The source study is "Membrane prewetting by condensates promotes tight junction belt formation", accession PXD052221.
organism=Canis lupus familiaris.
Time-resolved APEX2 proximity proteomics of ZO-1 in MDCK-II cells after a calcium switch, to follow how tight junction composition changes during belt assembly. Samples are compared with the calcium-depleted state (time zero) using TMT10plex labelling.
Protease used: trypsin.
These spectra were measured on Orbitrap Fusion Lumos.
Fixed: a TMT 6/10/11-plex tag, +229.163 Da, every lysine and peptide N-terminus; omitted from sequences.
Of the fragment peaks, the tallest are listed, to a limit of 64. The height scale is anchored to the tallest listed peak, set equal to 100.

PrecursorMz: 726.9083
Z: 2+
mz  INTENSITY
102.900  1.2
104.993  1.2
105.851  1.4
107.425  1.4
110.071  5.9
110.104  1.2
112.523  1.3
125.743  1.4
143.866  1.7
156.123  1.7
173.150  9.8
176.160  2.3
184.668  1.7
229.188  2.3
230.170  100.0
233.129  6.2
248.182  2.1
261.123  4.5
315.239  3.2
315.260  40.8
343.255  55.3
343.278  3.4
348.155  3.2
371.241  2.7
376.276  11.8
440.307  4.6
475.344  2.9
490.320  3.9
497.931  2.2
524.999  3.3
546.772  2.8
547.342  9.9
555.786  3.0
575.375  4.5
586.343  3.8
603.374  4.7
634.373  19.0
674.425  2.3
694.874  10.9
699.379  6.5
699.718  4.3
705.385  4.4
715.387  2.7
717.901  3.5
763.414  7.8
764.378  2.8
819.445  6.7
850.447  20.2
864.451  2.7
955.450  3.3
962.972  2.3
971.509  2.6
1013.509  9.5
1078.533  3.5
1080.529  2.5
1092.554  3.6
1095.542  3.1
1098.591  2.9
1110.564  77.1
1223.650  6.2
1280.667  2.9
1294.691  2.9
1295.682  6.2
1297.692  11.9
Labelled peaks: y1+ at 376.276, y2+ at 490.320, y3+ at 547.342, y4+ at 634.373, y5+ at 763.414, y6+ at 850.447, y7+ at 1013.509, y8+ at 1110.564, y8++ at 555.786, b1+ at 343.255, b2+ at 440.307, b3+ at 603.374, b5+ at 819.445, y8-H2O+ at 1092.554, a1+ at 315.260, a3+ at 575.375, precursor-H2O++ at 717.901, int. PY-CO at 233.129, int. PY at 261.123, int. PYS at 348.155, cleaved tag at 230.170
Candidate sequences: {"LPYSESGNK": 0.99}
Modified residues: only the fixed ones; Chemical formula: C59[13C]8H107N13[15N]2O20; Calculated monoisotopic mass: 1451.8026 Da; Precursor mass error: -0.4 ppm; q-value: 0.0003; From protein: Microtubule-associated protein (MAP2, A0A8P0P833); Residues: 1656-1664; Organism: Canis lupus; Precursor neutral mass: 1451.802 Da